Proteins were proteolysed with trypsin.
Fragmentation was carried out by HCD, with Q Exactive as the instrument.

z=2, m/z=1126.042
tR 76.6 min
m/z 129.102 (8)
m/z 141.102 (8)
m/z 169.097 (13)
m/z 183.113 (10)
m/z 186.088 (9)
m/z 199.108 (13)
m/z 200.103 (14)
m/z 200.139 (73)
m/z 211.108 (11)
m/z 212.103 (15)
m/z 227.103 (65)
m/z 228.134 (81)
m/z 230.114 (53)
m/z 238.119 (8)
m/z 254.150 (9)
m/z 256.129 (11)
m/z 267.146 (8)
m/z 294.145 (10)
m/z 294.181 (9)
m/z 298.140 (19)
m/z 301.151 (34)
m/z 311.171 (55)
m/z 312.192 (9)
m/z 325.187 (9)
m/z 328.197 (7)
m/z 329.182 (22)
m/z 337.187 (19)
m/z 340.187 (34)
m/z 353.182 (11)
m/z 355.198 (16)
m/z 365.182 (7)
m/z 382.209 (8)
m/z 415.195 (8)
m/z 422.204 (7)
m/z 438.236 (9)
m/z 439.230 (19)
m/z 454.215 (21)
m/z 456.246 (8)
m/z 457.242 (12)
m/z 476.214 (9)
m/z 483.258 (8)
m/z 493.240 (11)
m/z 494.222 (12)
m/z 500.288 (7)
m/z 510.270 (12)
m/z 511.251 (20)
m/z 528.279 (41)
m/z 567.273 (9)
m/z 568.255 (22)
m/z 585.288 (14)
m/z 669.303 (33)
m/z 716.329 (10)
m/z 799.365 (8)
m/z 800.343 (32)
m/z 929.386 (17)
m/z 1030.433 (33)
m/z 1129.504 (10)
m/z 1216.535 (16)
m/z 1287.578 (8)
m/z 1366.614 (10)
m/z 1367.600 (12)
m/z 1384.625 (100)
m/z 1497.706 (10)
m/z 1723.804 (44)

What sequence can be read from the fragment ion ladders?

Charge 2+ and m/z 1126.042 put the neutral mass of the precursor at 2250.069 Da.

Reading the y ions from the C-terminus, with water plus a proton (19.018) as the start:
y2 294.181: +275.163 = a mass that would fit F + K
y3 454.215: +160.034 = C(+57.02)
y4 568.255: +114.040 = N
y5 669.303: +101.048 = T
y6 800.343: +131.040 = M
y7 929.386: +129.043 = E
y8 1030.433: +101.047 = T
y9 1129.504: +99.071 = V
y10 1216.535: +87.031 = S
y11 1287.578: +71.043 = A
y12 1384.625: +97.047 = P
y13 1497.706: +113.081 = L/I
y15 1723.804: +226.098 = a mass that would fit E + P
End of the y ladder to MH+: 527.27 = an open gap

b ions in order from the N-terminus, measured from a proton (1.007):
b2 228.134: +227.127 = a mass that would fit A + R, or L/I + N, or Q + V
b3 329.182: +101.048 = T
b4 457.242: +128.060 = Q
b5 528.279: +71.037 = A

The steps fix <gap 227.127>TQA<gap 226.098>LPASVTEMTNC(cam)<gap 275.163>, where a mass stands for residues that they leave open. Any L could be I.

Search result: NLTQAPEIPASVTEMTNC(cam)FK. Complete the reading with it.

- NL: calculated 227.127, observed 227.127
- PE: calculated 226.095, observed 226.098
- FK: calculated 275.163, observed 275.163
Its calculated mass is 2250.066 Da, and the precursor gives 2250.069.

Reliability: firm, 99%
Ions assigned: y2 +FK (294.181), y3 +C(cam) (454.215), y4 +N (568.255), y5 +T (669.303), y6 +M (800.343), y7 +E (929.386), y8 +T (1030.433), y9 +V (1129.504), y10 +S (1216.535), y11 +A (1287.578), y12 +P (1384.625), y13 +I (1497.706), y15 +PE (1723.804), b2 +NL (228.134), b3 +T (329.182), b4 +Q (457.242), b5 +A (528.279), y1-H2O (129.102), y12-H2O (1366.614), y12-NH3 (1367.600), b2-NH3 (211.108), b3-H2O (311.171), b4-H2O (439.230), b5-H2O (510.270), b5-NH3 (511.251), a2 (200.139), int. AP-CO (141.102), int. AP (169.097), int. PE-CO (199.108), int. QA (200.103), int. TQ-H2O (212.103), int. PE (227.103), int. TQ (230.114), int. PAS-H2O (238.119), int. PAS (256.129), int. APE (298.140), int. TQA (301.151), int. PEI (340.187), int. PASV (355.198), int. PASVT (456.246), int. PASVTE (585.288)